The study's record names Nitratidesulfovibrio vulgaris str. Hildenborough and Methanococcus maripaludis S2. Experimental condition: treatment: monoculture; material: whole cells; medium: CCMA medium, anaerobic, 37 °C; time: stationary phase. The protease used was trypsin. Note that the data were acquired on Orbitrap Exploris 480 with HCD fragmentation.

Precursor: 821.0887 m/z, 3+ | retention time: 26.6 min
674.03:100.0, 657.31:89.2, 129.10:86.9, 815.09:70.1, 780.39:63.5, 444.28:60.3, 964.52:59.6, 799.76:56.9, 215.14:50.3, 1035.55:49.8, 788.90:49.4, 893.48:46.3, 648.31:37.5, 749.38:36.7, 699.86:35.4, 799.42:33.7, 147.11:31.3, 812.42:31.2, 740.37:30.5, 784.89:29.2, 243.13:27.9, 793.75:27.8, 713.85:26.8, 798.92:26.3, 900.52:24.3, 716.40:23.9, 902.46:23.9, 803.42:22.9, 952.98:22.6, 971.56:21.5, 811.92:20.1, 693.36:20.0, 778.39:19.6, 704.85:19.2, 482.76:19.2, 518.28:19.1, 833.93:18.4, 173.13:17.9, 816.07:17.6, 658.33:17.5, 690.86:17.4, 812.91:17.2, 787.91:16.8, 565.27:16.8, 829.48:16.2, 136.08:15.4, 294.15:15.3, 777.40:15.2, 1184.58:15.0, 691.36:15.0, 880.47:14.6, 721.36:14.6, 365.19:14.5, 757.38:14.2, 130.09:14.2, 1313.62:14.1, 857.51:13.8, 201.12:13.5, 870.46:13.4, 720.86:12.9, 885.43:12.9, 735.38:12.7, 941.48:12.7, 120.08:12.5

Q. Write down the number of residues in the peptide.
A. 24 amino acid residues.

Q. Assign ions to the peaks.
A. 120.08 immonium F; 129.10 y1-H2O; 130.09 y1-NH3; 147.11 y1; 173.13 internal LS-CO; 201.12 internal LS; 215.14 a2; 243.13 b2; 294.15 y2; 365.19 y3; 482.76 y9++; 518.28 y10++; 565.27 y5; 648.31 b13-H2O++; 657.31 b13++; 693.36 y6; 704.85 b14-H2O++; 713.85 b14++; 716.40 y7-CH4SO; 740.37 b15-H2O++; 749.38 b15++; 780.39 y7; 784.89 b16++; 799.76 parent-CH4SO+++; 829.48 y8-CH4SO; 833.93 y17++; 870.46 y18-CH4SO++; 893.48 y8; 900.52 y9-CH4SO; 902.46 y18++; 952.98 y19++; 964.52 y9; 971.56 y10-CH4SO; 1035.55 y10; 1313.62 b13

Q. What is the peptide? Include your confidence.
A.
1. ELADKTHGFAGADLAALSKEAAM[Oxidation]K (prob. 99%)

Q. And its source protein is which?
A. CDC48 cell division cycle protein family member (MMP0176, Q6M0U2, Methanococcus maripaludis), residues 428 to 451.

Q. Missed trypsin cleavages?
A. After K5 and K19; 2 in total.

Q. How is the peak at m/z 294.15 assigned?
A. m/z 294.15 = y2; the last 2 residues (MK), charge 1+.